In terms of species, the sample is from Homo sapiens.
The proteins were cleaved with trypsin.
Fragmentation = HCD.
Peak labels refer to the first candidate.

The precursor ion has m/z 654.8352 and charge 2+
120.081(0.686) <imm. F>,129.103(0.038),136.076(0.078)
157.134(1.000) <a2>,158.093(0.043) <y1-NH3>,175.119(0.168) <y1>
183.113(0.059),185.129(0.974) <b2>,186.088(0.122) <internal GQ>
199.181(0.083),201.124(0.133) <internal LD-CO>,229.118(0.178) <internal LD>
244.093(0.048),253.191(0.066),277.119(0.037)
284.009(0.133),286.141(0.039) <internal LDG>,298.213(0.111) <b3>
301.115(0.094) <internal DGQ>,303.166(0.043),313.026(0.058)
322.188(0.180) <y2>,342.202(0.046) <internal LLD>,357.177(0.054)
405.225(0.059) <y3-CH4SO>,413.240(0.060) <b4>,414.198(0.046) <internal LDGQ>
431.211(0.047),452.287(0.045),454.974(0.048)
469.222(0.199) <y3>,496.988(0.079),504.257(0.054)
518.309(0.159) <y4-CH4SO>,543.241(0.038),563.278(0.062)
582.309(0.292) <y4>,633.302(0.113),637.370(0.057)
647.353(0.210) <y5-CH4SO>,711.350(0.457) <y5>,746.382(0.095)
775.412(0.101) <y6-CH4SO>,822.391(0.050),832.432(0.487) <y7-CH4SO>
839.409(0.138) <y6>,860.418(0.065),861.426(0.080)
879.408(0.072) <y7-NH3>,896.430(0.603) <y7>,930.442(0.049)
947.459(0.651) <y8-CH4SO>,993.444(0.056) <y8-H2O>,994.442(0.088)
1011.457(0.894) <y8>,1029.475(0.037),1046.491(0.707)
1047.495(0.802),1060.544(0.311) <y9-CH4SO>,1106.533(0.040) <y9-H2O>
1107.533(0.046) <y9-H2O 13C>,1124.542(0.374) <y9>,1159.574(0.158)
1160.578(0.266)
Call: ALLDGQELM[Oxidation]FR, almost certain, 99%
Mass error: +1.1 ppm; Bonds covered: 9 of 10; Measured neutral mass: 1307.656 Da